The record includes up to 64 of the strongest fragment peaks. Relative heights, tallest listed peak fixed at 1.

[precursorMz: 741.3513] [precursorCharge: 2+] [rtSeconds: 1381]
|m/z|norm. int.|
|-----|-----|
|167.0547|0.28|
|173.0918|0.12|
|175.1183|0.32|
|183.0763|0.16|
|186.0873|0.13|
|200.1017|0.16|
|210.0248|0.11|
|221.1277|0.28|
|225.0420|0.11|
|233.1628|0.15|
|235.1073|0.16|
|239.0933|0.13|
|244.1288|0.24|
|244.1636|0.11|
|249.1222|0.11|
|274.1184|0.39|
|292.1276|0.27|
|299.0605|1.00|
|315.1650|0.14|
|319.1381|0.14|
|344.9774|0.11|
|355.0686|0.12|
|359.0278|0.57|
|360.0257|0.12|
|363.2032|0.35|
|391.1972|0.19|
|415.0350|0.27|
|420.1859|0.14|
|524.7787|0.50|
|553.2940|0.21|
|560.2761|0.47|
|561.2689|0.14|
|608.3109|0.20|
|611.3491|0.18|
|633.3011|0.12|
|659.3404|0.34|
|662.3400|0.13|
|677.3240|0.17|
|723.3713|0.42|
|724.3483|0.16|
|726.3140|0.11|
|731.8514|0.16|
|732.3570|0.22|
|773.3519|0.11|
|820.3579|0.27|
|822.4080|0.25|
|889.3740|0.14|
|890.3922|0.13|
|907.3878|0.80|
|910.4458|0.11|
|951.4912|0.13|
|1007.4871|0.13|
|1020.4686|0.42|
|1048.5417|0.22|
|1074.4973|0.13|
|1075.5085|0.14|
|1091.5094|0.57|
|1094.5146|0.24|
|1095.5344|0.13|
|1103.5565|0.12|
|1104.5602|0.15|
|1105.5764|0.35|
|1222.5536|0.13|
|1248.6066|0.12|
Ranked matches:
- FSGVAISGNTQTHY	99%
Chemical formula: C65H96N18O22; Mass error: -4.5 ppm; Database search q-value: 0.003; Order not shown by the fragments: F1-S2, G8-Q11, H13-Y14
Peak annotations: {"b2": 235.1073, "internal SGV": 244.1288, "b3-H2O": 274.1184, "b3": 292.1276, "internal SGVA": 315.1650, "y2": 319.1381, "a4": 363.2032, "b4": 391.1972, "y3": 420.1859, "b7": 662.3400, "precursor-H2O++": 732.3570, "y7": 820.3579, "y8-H2O": 889.3740, "y8": 907.3878, "y9": 1020.4686, "y10": 1091.5094}

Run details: Sample organism: Nicotiana benthamiana. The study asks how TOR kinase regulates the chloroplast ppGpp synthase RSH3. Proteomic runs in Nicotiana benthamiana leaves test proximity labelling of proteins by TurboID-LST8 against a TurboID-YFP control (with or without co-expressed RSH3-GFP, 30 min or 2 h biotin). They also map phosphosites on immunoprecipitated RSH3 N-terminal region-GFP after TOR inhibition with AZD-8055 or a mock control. Recorded for this sample: material: leaf; treatment: biotin labelling; extract: streptavidin enrichment of biotinylated proteins. The peptides come from proteins digested with trypsin. Instrument and fragmentation method: Q Exactive, HCD.